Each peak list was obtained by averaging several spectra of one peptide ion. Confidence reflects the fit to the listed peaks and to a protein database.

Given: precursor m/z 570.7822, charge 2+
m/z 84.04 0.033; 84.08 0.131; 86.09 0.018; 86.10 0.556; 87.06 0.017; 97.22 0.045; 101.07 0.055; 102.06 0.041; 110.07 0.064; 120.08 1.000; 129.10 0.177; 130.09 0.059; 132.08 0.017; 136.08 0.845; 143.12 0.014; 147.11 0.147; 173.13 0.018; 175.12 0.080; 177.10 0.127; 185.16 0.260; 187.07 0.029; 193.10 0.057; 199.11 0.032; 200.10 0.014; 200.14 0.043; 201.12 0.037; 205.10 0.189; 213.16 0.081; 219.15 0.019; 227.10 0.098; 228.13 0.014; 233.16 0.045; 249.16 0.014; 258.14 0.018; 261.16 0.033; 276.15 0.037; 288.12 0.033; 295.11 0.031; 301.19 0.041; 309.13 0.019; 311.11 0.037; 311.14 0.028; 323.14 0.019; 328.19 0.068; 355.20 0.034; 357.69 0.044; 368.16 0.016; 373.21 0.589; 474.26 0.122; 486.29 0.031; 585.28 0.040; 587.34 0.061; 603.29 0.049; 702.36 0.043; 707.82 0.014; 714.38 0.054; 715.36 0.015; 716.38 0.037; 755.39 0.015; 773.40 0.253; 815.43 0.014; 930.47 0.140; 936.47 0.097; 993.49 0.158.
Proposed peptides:
1. FGYGETLPEK | firm, 99%
PTMs: none | Explained intensity: 74% | Backbone bonds with an ion: 9 of 9 | Taxon: Escherichia coli | Order not shown by the fragments: none
Ion assignments:
| m/z | ion |
|---|---|
| 120.08 | imm F |
| 136.08 | imm Y |
| 373.21 | y3 |
| 86.10 | imm L/I |
| 773.40 | y7 |
| 205.10 | b2 |
| 129.10 | y1-18 |
| 993.49 | y9 |
| 147.11 | y1 |
| 84.08 | imm K-17 |
| 177.10 | a2 |
| 227.10 | internal PE |
| 936.47 | y8 |
| 587.34 | y5 |
| 130.09 | y1-17 |
| 102.06 | imm E |
| 716.38 | y6 |
| 276.15 | y2 |
| 355.20 | y3-18 |
| 288.12 | internal GET |
| 84.04 | imm E-18 |
| 199.11 | internal PE-28 |
| 486.29 | y4 |
| 187.07 | internal GE |
| 258.14 | y2-18 |
| 368.16 | b3 |
| 755.39 | y7-18 |

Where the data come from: The material is from Escherichia coli. Fragmentation was carried out by HCD.